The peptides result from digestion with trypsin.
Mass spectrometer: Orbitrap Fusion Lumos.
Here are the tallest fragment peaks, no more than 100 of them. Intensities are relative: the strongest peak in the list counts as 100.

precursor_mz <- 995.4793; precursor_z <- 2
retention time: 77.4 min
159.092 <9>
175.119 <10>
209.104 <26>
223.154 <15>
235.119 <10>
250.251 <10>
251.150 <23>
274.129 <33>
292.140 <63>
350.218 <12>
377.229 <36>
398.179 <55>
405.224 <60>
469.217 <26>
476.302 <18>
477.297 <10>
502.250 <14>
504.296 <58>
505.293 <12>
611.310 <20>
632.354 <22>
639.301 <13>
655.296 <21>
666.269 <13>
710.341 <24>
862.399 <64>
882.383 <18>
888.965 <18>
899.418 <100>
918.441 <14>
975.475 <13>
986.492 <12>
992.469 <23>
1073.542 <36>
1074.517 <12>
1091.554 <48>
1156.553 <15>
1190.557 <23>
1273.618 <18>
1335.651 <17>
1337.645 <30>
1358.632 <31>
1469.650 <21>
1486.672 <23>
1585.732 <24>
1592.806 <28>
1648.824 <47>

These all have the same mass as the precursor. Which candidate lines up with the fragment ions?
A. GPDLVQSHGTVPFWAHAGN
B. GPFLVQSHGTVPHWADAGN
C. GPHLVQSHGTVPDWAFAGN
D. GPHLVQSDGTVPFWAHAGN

Option D. b and y ions matched to peaks: 10 for A, 1 for B, 8 for C and 17 for D.

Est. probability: 99%
Assigned peaks:
- y8, 899.42
- b3, 292.14
- b4, 405.22
- b5, 504.30
- y4, 398.18
- b11, 1091.55
- a4, 377.23
- b11-18, 1073.54
- b3-18, 274.13
- y13, 1358.63
- b15, 1592.81
- y5, 469.22
- int AH, 209.10
- int PFWAHA, 710.34
- y15, 1585.73
- y14, 1486.67
- int HL, 251.15
- b10, 992.47
- b6, 632.35
- y14-17, 1469.65
- y6, 655.30
- a5, 476.30
- y8-17, 882.38
- b13, 1335.65
- y11, 1156.55
- int HL-28, 223.15
- y17(2+), 918.44
- int PFWAH, 639.30
- b11-17, 1074.52
- int HLV, 350.22
- parent-18(2+), 986.49
- int PH, 235.12
- imm(W), 159.09